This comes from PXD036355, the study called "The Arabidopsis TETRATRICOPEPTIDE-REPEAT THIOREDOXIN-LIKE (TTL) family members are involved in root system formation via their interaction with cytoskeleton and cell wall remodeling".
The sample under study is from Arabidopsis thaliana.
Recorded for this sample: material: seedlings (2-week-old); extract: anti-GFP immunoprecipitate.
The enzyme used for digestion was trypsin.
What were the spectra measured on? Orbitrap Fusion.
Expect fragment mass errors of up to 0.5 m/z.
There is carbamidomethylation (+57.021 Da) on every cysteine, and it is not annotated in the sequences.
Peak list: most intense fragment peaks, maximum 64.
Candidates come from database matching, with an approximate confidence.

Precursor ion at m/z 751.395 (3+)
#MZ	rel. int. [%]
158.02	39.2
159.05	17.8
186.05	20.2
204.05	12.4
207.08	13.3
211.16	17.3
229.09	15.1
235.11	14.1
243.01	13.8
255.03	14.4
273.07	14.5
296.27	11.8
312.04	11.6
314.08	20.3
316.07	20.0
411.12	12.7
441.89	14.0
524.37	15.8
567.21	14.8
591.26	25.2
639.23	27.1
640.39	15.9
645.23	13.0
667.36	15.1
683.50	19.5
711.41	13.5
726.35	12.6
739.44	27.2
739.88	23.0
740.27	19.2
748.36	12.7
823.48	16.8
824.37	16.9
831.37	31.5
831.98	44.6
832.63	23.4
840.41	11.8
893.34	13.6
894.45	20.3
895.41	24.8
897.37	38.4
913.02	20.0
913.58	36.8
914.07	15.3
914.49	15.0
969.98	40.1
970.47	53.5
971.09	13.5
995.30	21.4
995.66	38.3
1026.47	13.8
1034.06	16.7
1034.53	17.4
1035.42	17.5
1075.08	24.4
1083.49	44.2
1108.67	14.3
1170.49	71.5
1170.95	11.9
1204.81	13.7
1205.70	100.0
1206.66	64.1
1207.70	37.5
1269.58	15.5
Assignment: NAQNYAIGSKPLTAALN(deam)VYSR (98%)
PTMs: deamidation on N17; Molecular formula: C99H158N28O32; Bond coverage: 12 of 20; Observed mass: 2251.163 Da; Stretches of unproven order: N1-A2, A6-I7, G8-S9, A15-L16, N17-R21
Marked peaks: 639.23 (y5), 823.48 (y7), 894.45 (y8), 995.66 (y9), 1108.67 (y10), 1205.70 (y11), 667.36 (y12^2+), 739.44 (y14^2+), 831.37 (y16^2+), 913.02 (y17^2+), 970.47 (y18^2+), 1034.53 (y19^2+), 186.05 (b2), 314.08 (b3), 591.26 (b5), 411.12 (b4-17), 645.23 (b6-17), 158.02 (a2), 524.37 (y4 or b10^2+), 1206.66 (y11 13C)